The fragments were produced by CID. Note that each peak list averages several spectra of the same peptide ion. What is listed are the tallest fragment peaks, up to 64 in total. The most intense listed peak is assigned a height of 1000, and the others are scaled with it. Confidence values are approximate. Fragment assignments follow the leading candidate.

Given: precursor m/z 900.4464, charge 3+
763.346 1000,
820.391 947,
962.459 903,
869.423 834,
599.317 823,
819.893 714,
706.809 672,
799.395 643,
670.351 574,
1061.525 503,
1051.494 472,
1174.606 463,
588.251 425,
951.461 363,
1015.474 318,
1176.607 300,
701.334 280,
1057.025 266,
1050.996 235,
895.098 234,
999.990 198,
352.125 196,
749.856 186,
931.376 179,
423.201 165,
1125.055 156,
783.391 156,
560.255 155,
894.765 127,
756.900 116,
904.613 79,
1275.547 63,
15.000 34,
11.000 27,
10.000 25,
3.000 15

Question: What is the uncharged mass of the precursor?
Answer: The expression (m/z − 1.00728) × 3 evaluates to 2698.317 Da.

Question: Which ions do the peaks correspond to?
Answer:
599.317	y6
670.351	y7
799.395	y8
962.459	y9
1061.525	y10
1174.606	y11
999.990	y19^2+
1125.055	y21^2+
783.391	y22^3+
352.125	b3
588.251	b5
701.334	b6
931.376	b8
1275.547	b12
706.809	b13^2+
763.346	b14^2+
819.893	b15^2+
869.423	b16^2+
1015.474	b18^2+
1050.996	b19^2+
560.255	a5
894.765	p-NH3^3+
820.391	b15^2+ isotope
895.098	p-NH3^3+ isotope
1051.494	b19^2+ isotope

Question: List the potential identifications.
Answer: MGYVHIDDVASSHILVYEAPQAAGR (prob. 99%)